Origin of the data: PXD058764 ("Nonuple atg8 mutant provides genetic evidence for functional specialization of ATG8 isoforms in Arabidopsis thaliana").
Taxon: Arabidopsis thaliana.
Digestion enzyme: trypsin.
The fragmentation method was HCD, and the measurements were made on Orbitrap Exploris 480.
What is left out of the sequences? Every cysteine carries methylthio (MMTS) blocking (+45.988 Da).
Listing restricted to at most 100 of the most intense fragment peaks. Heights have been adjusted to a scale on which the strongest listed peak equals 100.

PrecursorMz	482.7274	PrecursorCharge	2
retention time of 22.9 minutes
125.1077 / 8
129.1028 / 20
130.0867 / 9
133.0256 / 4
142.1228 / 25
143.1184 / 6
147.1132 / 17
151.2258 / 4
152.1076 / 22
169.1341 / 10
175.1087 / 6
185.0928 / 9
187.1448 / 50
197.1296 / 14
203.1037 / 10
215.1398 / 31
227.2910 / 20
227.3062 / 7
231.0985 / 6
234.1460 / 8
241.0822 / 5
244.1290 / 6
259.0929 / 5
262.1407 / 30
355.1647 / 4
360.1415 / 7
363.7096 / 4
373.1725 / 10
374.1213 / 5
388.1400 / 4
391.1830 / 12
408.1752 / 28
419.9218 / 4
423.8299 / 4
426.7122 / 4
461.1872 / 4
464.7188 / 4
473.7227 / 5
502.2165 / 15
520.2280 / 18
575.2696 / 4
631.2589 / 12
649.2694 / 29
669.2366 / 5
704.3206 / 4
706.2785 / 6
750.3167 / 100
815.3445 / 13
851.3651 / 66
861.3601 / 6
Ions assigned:
mz,ion
147.1132,y1 +K
262.1407,y2 +D
391.1830,y3 +E
520.2280,y4 +E
649.2694,y5 +E
750.3167,y6 +T
851.3651,y7 +T
215.1398,b2 +LT
129.1028,y1-H2O
130.0867,y1-NH3
244.1290,y2-H2O
373.1725,y3-H2O
502.2165,y4-H2O
631.2589,y5-H2O
197.1296,b2-H2O
187.1448,a2
473.7227,precursor-H2O 2+
175.1087,internal-TT-CO
185.0928,internal-TT-H2O
203.1037,internal-TT
231.0985,internal-TE
241.0822,internal-EE-H2O
259.0929,internal-EE
360.1415,internal-TEE
374.1213,internal-EED
461.1872,internal-TTEE
Ranked matches:
1. LTTEEEDK [99%]
Precursor mass error: +0.6 ppm | Share of listed intensity explained: 71% | Bond coverage: 7 of 7 | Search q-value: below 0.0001 | Neutral mass: 963.440 Da | Order taken from the database: none